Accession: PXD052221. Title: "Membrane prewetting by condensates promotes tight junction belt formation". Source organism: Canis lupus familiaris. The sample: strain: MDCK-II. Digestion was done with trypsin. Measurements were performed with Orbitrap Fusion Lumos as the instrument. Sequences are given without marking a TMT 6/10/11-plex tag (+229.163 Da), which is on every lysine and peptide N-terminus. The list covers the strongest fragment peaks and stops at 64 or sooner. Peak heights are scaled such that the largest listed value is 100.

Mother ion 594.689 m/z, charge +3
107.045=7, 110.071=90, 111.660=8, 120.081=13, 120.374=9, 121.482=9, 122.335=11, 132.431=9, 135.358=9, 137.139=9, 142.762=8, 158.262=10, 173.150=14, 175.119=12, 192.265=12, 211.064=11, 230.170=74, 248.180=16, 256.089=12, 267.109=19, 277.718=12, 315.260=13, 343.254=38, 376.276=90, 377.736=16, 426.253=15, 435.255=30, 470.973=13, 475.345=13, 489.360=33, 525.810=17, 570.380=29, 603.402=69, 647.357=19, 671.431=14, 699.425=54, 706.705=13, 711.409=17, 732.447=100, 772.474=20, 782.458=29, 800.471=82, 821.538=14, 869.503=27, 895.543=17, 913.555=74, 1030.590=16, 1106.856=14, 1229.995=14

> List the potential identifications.
1. ILNETLHENIK 99%

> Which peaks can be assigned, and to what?
110.07 is H immonium; 230.17 is cleaved tag; 267.11 is HE internal; 315.26 is a1; 343.25 is b1; 376.28 is y1; 426.25 is y5-H2O++; 435.26 is y5++; 489.36 is y2; 525.81 is b7++; 570.38 is b3; 603.40 is y3; 647.36 is b9++; 671.43 is a4; 699.43 is b4; 732.45 is y4; 772.47 is a5; 782.46 is b5-H2O; 800.47 is b5; 869.50 is y5; 895.54 is b6-H2O; 913.56 is b6

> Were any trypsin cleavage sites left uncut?
No missed cleavages.

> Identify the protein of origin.
Tetraspanin (TSPAN8, A0A8C0S7T2), residues 116 to 126.

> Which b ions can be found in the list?
b1, b3, b4, b5, b6, b7 and b9.